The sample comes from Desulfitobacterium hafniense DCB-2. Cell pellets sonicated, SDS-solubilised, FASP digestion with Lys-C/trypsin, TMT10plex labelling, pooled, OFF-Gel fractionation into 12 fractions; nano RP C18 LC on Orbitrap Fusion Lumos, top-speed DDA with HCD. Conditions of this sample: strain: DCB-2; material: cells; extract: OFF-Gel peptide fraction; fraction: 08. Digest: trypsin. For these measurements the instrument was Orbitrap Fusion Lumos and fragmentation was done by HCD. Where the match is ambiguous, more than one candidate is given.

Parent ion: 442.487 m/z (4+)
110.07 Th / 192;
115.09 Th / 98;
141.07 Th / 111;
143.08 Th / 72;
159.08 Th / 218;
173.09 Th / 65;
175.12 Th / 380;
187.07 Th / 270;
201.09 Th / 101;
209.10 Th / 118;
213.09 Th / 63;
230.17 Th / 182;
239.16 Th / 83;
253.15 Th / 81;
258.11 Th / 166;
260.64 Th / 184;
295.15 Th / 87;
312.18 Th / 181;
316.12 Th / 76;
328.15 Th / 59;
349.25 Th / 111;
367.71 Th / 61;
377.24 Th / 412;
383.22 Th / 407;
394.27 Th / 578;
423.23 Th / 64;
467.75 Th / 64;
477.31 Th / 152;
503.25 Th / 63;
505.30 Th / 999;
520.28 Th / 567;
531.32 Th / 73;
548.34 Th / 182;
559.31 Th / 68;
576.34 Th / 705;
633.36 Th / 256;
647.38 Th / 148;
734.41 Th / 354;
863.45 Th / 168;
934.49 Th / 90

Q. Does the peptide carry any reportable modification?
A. The answer is yes: a TMT 6/10/11-plex tag on the N-terminus.

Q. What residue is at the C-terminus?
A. That is arginine (R).

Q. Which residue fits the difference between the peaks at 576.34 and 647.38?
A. The match is alanine (A): gap 71.04, residue mass 71.04.

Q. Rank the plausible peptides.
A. (+229.16)-FQAAADAETLHAHR - 99%

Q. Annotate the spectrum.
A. 110.07 (imm H); 115.09 (AA-CO internal); 143.08 (AA internal); 159.08 (AD-CO internal); 173.09 (AE-CO internal); 175.12 (y1+); 187.07 (AD internal); 201.09 (AE internal); 209.10 (HA internal); 230.17 (tag ion); 258.11 (AAD internal); 260.64 (y4++); 295.15 (y2-NH3+); 312.18 (y2+); 316.12 (DAE internal); 349.25 (a1+); 367.71 (y6++); 377.24 (b1+); 383.22 (y3+); 423.23 (y7-H2O++); 467.75 (y8++); 477.31 (a2+); 503.25 (y4-NH3+); 505.30 (b2+); 520.28 (y4+); 548.34 (a3+); 559.31 (b3-NH3+); 576.34 (b3+); 633.36 (y5+); 647.38 (b4+); 734.41 (y6+); 863.45 (y7+); 934.49 (y8+)

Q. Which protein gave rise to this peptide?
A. Rubrerythrin (Dhaf_2295, B8FT92), residues 43 to 56.

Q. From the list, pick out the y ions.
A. y1, y2, y3, y4, y5, y6, y7 and y8.

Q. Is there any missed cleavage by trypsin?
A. The peptide contains none.

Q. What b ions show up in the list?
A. b1, b2, b3 and b4.